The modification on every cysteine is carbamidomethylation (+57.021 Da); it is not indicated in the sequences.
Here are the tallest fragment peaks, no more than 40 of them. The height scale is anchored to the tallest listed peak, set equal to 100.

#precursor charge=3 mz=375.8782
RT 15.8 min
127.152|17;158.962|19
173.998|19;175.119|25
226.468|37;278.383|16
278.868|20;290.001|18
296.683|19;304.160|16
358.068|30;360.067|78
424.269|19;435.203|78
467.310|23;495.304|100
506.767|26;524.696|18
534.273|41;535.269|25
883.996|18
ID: LGRPAPVMER 0.99
PTMs: none | Monoisotopic mass: 1124.6124 Da | Error: +0.3 ppm | Bond coverage: 7 of 9 | Order not fixed by the main ion series: G2-P4
Assignments: 175.119 y1 | 304.160 y2 | 435.203 y3 | 534.273 y4 | 506.767 y9++ | 424.269 b4 | 495.304 b5 | 296.683 b6++ | 467.310 a5

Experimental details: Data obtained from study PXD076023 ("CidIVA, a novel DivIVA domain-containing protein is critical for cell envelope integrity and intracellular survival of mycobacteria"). Sample conditions: organism: Mycobacterium smegmatis; material: cell lysate immunoprecipitate; treatment: anti-FLAG pull-down; time: 12 h growth. Digestion protease: trypsin. The mass spectrometer used was orbitrap, with HCD as the fragmentation method.